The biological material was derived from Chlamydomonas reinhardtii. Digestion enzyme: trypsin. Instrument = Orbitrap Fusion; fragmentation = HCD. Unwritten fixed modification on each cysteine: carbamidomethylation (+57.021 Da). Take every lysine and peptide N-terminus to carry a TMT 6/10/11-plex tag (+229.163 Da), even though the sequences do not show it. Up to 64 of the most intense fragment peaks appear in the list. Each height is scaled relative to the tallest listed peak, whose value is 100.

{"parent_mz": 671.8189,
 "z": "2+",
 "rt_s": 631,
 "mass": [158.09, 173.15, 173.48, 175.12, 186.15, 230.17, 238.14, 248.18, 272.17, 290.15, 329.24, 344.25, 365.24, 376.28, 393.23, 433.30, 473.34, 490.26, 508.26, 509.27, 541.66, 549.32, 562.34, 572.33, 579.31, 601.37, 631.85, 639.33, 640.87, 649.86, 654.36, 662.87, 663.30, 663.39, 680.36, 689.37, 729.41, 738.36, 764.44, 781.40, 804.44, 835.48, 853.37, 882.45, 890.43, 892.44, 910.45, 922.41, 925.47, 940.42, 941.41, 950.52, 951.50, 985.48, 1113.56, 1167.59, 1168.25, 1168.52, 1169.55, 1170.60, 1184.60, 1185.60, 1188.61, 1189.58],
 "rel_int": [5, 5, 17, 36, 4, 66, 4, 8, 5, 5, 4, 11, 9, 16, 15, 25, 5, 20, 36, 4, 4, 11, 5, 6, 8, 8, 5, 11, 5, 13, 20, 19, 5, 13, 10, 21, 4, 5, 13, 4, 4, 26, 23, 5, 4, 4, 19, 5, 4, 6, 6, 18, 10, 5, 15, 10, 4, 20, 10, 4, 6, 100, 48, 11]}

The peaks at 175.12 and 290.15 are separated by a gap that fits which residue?
The two peaks differ by 115.03; this matches aspartate (D), residue mass 115.03.

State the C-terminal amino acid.
Arginine, symbol R.

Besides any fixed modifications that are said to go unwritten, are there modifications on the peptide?
No modifications to list.

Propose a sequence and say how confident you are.
  YNCADSLDR (prob. 99%)

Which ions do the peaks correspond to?
230.17,intact tag
175.12,y(1)
853.37,b(5)
1168.52,b(8)
490.26,y(4)
393.23,b(1)
365.24,a(1)
940.42,b(6)
158.09,y(1)-NH3
738.36,b(4)
290.15,y(2)
663.30,parent-NH3++
922.41,b(6)-H2O